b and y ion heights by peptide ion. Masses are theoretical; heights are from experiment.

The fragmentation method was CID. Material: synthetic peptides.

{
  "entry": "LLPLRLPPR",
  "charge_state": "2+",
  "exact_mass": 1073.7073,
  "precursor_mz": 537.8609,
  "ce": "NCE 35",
  "peak_mz": [175.119, 227.175, 272.172, 297.210, 319.708, 324.228, 369.224, 376.250, 402.279, 424.777, 437.312, 450.805, 481.319, 482.309, 593.413, 638.410, 706.497, 751.494, 803.550, 848.547, 900.603, 961.631],
  "intensity": [8, 10, 6, 1, 2, 5, 25, 5, 4, 100, 6, 3, 21, 33, 15, 6, 15, 2, 3, 36, 10, 1],
  "ann": ["y1", "b2", "y2", "b5++", "y5++", "b3", "y3", "y6++", "b7++", "y7++", "b4", "b8++", "y8++", "y4", "b5", "y5", "b6", "y6", "b7", "y7", "b8", "y8"]
}

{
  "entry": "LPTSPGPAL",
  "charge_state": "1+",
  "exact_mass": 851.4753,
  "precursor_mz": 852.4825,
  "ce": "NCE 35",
  "peak_mz": [300.192, 312.192, 357.213, 399.224, 454.266, 496.277, 541.298, 553.298, 642.346, 650.351, 721.388, 739.398],
  "intensity": [9, 1, 5, 1, 100, 2, 17, 6, 1, 1, 14, 11],
  "ann": ["y3", "b3", "y4", "b4", "y5", "b5", "y6", "b6", "y7", "b7", "b8", "y8"]
}

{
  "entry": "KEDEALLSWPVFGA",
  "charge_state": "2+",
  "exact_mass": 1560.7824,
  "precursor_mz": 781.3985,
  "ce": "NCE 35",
  "peak_mz": [258.145, 294.145, 373.172, 393.213, 400.213, 490.266, 502.214, 573.251, 585.295, 634.830, 676.345, 686.336, 708.364, 736.875, 763.377, 799.420, 876.461, 886.452, 989.545, 1060.583, 1072.531, 1169.584, 1189.625, 1268.652, 1304.652, 1415.721, 1433.695],
  "intensity": [1, 19, 1, 1, 1, 90, 2, 8, 1, 5, 44, 39, 32, 14, 59, 76, 32, 44, 9, 3, 100, 2, 1, 37, 1, 1, 1],
  "ann": ["b2", "y3", "b3", "y4", "b7++", "y5", "b4", "b5", "b10++", "b11++", "y6", "b6", "b12++", "b13++", "y7", "b7", "y8", "b8", "y9", "y10", "b9", "b10", "y11", "b11", "y12", "b12", "y13"]
}

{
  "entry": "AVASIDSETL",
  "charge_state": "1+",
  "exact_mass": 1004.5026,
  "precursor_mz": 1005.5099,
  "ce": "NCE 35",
  "peak_mz": [329.182, 362.192, 442.266, 449.224, 557.293, 564.251, 644.325, 677.335, 764.367, 773.368, 835.404, 874.415],
  "intensity": [1, 1, 8, 1, 18, 5, 10, 6, 25, 57, 32, 100],
  "ann": ["b4", "y3", "b5", "y4", "b6", "y5", "b7", "y6", "y7", "b8", "y8", "b9"]
}

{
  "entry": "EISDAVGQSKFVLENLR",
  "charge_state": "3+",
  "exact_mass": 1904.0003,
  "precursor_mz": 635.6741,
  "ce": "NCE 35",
  "peak_mz": [243.134, 266.148, 288.203, 322.690, 330.166, 372.224, 402.246, 445.758, 508.256, 509.806, 516.230, 531.289, 553.322, 581.791, 615.298, 617.351, 644.373, 645.862, 672.320, 687.867, 695.396, 730.915, 743.441, 752.388, 788.428, 800.378, 809.410, 831.944, 865.952, 887.411, 888.486, 890.509, 1015.505, 1018.604, 1105.636, 1162.574, 1233.695, 1261.642, 1389.785],
  "intensity": [5, 1, 1, 12, 1, 9, 17, 15, 3, 10, 3, 53, 9, 12, 12, 27, 98, 100, 3, 9, 47, 22, 33, 3, 16, 1, 2, 90, 3, 2, 2, 23, 3, 1, 1, 2, 1, 1, 1],
  "ann": ["b2", "y4++", "y2", "y5++", "b3", "y6++", "y3", "y7++", "b10++", "y8++", "b5", "y4", "y9++", "b11++", "b6", "y10++", "y5", "y11++", "b7", "b13++", "y12++", "y13++", "y6", "b14++", "y14++", "b8", "b15++", "y15++", "b16++", "b9", "y16++", "y7", "b10", "y8", "y9", "b11", "y10", "b12", "y12"]
}

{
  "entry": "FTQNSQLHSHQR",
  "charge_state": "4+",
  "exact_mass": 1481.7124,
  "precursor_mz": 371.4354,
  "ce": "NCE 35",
  "peak_mz": [152.092, 175.119, 222.114, 249.123, 259.809, 264.138, 302.495, 303.178, 331.506, 332.667, 377.182, 389.209, 394.188, 412.206, 436.874, 440.236, 445.889, 453.239, 491.225, 496.755, 522.249, 527.268, 553.776, 578.257, 590.778, 617.805, 664.327, 706.315, 777.411, 819.400],
  "intensity": [1, 4, 6, 48, 3, 4, 2, 9, 35, 28, 5, 100, 10, 97, 2, 53, 90, 39, 15, 29, 1, 8, 35, 4, 1, 1, 1, 2, 1, 1],
  "ann": ["y2++", "y1", "y5+++", "b2", "y6+++", "y4++", "y7+++", "y2", "y8+++", "y5++", "b3", "y6++", "b10+++", "y10+++", "b11+++", "y3", "y11+++", "y7++", "b4", "y8++", "b9++", "y4", "y9++", "b5", "b10++", "y10++", "y5", "b6", "y6", "b7"]
}

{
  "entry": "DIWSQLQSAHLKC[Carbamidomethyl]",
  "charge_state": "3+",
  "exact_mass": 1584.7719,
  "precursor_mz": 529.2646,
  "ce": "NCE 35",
  "peak_mz": [154.075, 179.048, 229.118, 279.147, 307.143, 314.665, 358.181, 415.198, 420.228, 478.753, 502.230, 542.782, 557.286, 583.783, 586.298, 628.324, 630.288, 640.325, 704.373, 715.356, 735.880, 743.372, 843.414, 871.431, 956.498, 958.463, 1029.500, 1084.557, 1171.589, 1279.643],
  "intensity": [1, 1, 27, 1, 1, 1, 12, 10, 1, 17, 3, 7, 1, 1, 100, 1, 3, 1, 2, 1, 1, 3, 1, 2, 1, 1, 1, 1, 1, 1],
  "ann": ["y2++", "y1", "b2", "y4++", "y2", "y5++", "y6++", "b3", "y3", "y8++", "b4", "y9++", "y4", "b10++", "y10++", "y5", "b5", "b11++", "b12++", "y6", "y12++", "b6", "y7", "b7", "y8", "b8", "b9", "y9", "y10", "b11"]
}

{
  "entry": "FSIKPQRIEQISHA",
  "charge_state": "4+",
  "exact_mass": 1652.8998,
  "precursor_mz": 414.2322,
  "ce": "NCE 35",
  "peak_mz": [214.119, 227.114, 235.108, 238.647, 278.148, 287.173, 314.146, 318.510, 324.199, 348.192, 361.196, 367.213, 393.547, 399.211, 409.900, 427.230, 429.253, 436.246, 447.594, 473.940, 476.605, 502.951, 522.291, 541.291, 550.317, 555.289, 573.340, 589.817, 614.346, 653.865, 684.331, 710.407, 714.404, 797.415, 857.499, 953.516, 1081.575],
  "intensity": [1, 2, 2, 1, 1, 1, 1, 1, 1, 1, 1, 1, 2, 2, 1, 1, 1, 6, 1, 30, 2, 100, 2, 1, 1, 1, 1, 18, 1, 1, 1, 1, 1, 1, 1, 1, 1],
  "ann": ["y4++", "y2", "b2", "b4++", "y5++", "b5++", "y3", "y8+++", "b8+++", "b3", "y9+++", "b9+++", "y10+++", "y7++", "b10+++", "y4", "b7++", "y11+++", "b11+++", "y12+++", "b12+++", "y13+++", "b13+++", "y9++", "b9++", "y5", "b5", "y10++", "b10++", "y11++", "y6", "y12++", "b12++", "y7", "b7", "y8", "y9"]
}

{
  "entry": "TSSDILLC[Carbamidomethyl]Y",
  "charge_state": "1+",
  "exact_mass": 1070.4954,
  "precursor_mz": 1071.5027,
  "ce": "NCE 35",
  "peak_mz": [342.112, 391.146, 455.196, 504.230, 568.280, 617.314, 681.364, 730.398, 796.391, 883.423, 890.429, 970.455],
  "intensity": [11, 4, 12, 11, 22, 51, 6, 100, 2, 6, 93, 1],
  "ann": ["y2", "b4", "y3", "b5", "y4", "b6", "y5", "b7", "y6", "y7", "b8", "y8"]
}

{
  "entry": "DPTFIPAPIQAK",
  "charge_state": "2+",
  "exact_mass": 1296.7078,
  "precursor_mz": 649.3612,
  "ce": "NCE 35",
  "peak_mz": [213.087, 218.150, 314.135, 314.195, 346.208, 362.721, 419.263, 459.293, 461.203, 492.797, 543.321, 556.345, 574.287, 591.848, 627.382, 671.340, 724.435, 742.377, 837.519, 839.430, 952.514, 984.588, 1080.572, 1085.635, 1151.609],
  "intensity": [1, 1, 2, 2, 1, 1, 1, 1, 14, 1, 2, 7, 68, 3, 2, 1, 100, 2, 27, 1, 1, 4, 1, 2, 2],
  "ann": ["b2", "y2", "b3", "y6++", "y3", "y7++", "y8++", "y4", "b4", "y9++", "y10++", "y5", "b5", "y11++", "y6", "b6", "y7", "b7", "y8", "b8", "b9", "y9", "b10", "y10", "b11"]
}